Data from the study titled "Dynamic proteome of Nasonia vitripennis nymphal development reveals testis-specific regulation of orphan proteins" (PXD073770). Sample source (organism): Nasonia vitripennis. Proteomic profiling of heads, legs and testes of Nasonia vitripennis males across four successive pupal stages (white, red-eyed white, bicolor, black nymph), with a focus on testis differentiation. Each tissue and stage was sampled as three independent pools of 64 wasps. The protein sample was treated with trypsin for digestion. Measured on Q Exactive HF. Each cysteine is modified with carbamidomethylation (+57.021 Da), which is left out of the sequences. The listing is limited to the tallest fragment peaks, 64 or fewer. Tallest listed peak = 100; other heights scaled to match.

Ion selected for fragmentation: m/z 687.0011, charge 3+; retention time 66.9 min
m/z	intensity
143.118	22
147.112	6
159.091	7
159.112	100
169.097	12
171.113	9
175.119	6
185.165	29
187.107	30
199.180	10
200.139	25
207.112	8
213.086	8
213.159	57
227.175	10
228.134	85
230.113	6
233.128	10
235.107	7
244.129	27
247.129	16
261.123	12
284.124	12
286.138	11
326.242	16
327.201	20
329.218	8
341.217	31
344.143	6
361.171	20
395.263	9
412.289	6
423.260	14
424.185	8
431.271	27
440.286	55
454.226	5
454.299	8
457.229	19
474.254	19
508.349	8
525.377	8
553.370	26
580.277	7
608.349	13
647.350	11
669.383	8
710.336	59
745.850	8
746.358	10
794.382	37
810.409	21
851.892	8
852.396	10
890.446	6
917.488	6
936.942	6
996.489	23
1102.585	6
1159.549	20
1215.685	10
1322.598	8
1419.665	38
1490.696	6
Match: SVGIDPAPYYWYTDQRK
Probability correct: 99%
Mods: none | Elemental formula: C96H135N23O28 | Calculated monoisotopic mass: 2057.9847 Da | Precursor error: -1.6 ppm | Intensity explained: 44% | Cleavages seen: 13 of 16 | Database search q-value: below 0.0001 | Source protein: Asparagine--tRNA ligase, cytoplasmic (100117945, A0A7M7Q0Y8) | Residues the ladder does not order: S1-V2, T13-D14, Q15-R16
Annotation:
143.118	22	unassigned
147.112	6	y1
159.091	7	Imm-W
159.112	100	a2
169.097	12	b2-18
171.113	9	unassigned
175.119	6	unassigned
185.165	29	unassigned
187.107	30	b2
199.180	10	unassigned
200.139	25	unassigned
207.112	8	unassigned
213.086	8	unassigned
213.159	57	unassigned
227.175	10	unassigned
228.134	85	unassigned
230.113	6	unassigned
233.128	10	unassigned
235.107	7	unassigned
244.129	27	b3
247.129	16	unassigned
261.123	12	unassigned
284.124	12	int(DPA)
286.138	11	int(GID)
326.242	16	unassigned
327.201	20	unassigned
329.218	8	unassigned
341.217	31	unassigned
344.143	6	unassigned
361.171	20	unassigned
395.263	9	unassigned
412.289	6	unassigned
423.260	14	unassigned
424.185	8	int(PYY)
431.271	27	y3
440.286	55	unassigned
454.226	5	b5-18
454.299	8	unassigned
457.229	19	unassigned
474.254	19	unassigned
508.349	8	unassigned
525.377	8	unassigned
553.370	26	unassigned
580.277	7	y8^2
608.349	13	unassigned
647.350	11	y5
669.383	8	unassigned
710.336	59	y10^2
745.850	8	y11^2
746.358	10	y11^2 13C
794.382	37	y12^2
810.409	21	y6
851.892	8	y13^2
852.396	10	y13^2 13C
890.446	6	unassigned
917.488	6	unassigned
936.942	6	y15^2
996.489	23	y7
1102.585	6	unassigned
1159.549	20	y8
1215.685	10	unassigned
1322.598	8	y9
1419.665	38	y10
1490.696	6	y11